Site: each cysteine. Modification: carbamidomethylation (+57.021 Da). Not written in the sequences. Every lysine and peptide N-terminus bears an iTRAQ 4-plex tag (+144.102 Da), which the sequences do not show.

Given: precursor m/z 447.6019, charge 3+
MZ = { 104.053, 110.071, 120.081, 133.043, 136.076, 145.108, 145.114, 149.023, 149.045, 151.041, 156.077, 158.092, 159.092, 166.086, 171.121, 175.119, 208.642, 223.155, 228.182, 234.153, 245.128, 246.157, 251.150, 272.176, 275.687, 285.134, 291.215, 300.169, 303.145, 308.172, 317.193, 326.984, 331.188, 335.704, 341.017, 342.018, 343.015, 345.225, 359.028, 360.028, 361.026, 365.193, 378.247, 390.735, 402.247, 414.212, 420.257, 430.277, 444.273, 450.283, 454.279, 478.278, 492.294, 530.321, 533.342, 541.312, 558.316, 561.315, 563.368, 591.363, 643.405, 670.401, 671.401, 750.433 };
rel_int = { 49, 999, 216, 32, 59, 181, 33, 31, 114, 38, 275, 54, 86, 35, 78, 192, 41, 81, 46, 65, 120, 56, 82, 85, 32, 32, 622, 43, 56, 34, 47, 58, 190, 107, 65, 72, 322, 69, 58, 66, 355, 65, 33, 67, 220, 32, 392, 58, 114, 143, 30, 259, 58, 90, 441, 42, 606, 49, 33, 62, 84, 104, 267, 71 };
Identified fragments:
- 291.22: y1 +K
- 420.26: y2 +E
- 533.34: y3 +L
- 670.40: y4 +H
- 335.70: y4^2
- 331.19: b1 +W
- 444.27: b2 +I
- 558.32: b3 +N
- 671.40: b4 +L
- 402.25: y2-H2O
- 530.32: a3
- 643.41: a4
- 223.16: int LH-CO
- 251.15: int LH
- 365.19: int NLH
- 478.28: int INLH
- 110.07: H immonium
- 159.09: W immonium
- 145.11: whole tag
Interpretation: WINLHLEK [near certain, 99%]
Modified residues: only the fixed ones; Elemental formula: C58[13C]6H101N15[15N]2O14; Mass error: -1.3 ppm; Backbone bonds with an ion: 7 of 7; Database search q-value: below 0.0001; Species: Mus musculus; Measured neutral mass: 1339.784 Da; Residues whose order the peaks leave open: none

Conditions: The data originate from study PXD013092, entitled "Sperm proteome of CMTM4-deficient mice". Organism(s): Mus musculus. Experimental condition: material: sperm; itraq mix: Cmtm4 knockout and wild type. Cleaved with trypsin. Tandem mass spectra were obtained on Q Exactive.